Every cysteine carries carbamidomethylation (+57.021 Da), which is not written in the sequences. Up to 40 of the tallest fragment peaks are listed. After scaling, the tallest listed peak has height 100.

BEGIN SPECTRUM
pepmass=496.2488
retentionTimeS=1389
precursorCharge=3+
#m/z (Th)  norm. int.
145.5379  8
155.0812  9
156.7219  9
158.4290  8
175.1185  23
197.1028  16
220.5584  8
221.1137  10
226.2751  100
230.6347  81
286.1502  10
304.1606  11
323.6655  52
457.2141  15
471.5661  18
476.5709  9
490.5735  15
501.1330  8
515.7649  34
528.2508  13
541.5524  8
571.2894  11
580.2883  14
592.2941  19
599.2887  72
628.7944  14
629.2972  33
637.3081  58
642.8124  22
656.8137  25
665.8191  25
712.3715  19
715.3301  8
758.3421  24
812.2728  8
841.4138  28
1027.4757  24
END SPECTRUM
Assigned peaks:
230.6347,y3^2
599.2887,b6
637.3081,y11^2
323.6655,y5^2
515.7649,y9^2
629.2972,y5-NH3
841.4138,b8
656.8137,b12^2
758.3421,y6-NH3
1027.4757,b10
175.1185,y1
592.2941,b11^2
712.3715,b7
197.1028,b2-NH3
490.5735,parent-NH3^3
457.2141,b4
580.2883,y10^2
628.7944,y11-NH3^2
528.2508,b5
304.1606,y2
571.2894,a6
286.1502,y2-H2O
Call: GRNEAALEADRER
Posterior probability: 99%
Runners-up: none in contention
Formula: C58H99N23O23 | Precursor error: -2.6 ppm | Bond coverage: 10 of 12 | Measured neutral mass: 1485.725 Da

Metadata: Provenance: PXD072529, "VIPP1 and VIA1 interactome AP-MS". Species listed for the study: Synechocystis sp. PCC 6803 and Chlamydomonas reinhardtii. Digestion was done with trypsin. Spectra were acquired by HCD fragmentation.